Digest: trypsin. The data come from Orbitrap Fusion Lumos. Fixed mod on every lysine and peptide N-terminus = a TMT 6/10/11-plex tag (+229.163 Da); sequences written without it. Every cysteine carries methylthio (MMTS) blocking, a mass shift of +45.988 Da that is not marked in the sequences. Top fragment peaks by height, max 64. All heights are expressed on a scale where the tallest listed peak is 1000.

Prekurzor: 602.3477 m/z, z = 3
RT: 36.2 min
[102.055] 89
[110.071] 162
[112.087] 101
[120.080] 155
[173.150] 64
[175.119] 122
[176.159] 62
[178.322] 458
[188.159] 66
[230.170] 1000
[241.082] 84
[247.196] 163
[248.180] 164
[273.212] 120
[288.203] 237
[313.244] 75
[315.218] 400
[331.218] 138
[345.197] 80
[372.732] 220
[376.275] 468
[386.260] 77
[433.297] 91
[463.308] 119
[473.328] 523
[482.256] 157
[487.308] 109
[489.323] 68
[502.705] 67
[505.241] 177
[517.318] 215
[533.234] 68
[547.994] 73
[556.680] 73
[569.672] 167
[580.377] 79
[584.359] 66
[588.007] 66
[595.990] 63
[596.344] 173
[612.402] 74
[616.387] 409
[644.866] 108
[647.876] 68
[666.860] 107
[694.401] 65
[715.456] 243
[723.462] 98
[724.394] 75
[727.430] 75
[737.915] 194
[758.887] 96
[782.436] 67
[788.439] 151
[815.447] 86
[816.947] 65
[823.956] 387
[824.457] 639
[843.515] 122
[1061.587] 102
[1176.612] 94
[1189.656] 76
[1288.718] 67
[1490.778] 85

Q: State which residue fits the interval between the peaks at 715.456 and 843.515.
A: The gap amounts to 128.059; the matching residue is glutamine (Q) at residue mass 128.059.

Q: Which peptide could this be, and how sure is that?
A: TSVVVQW[+31.9898]DRPK (confidence 0.90)

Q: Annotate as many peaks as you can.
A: 376.275 y1 +K, 473.328 y2 +P, 315.218 y3(2+) +R, 372.732 y4(2+) +D, 1189.656 y7 +VQW[+31.9898], 1288.718 y8 +V, 644.866 y8(2+), 694.401 y9(2+) +V, 737.915 y10(2+) +S, 331.218 b1 +T, 517.318 b3 +SV, 616.387 b4 +V, 715.456 b5 +V, 843.515 b6 +Q, 1061.587 b7 +W[+31.9898], 1176.612 b8 +D, 666.860 b9(2+) +R, 612.402 y3-NH3, 727.430 y4-NH3, 489.323 a3, 596.344 precursor-H2O(3+), 112.087 R-NH3 immonium, 230.170 intact tag

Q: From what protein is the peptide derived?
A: Myomesin 2 (Myom2, Q14BI5), residues 626 to 636.

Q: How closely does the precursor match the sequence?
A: The calculated m/z comes out at 602.3489, for an error of -2.0 ppm.

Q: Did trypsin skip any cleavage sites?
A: No missed sites.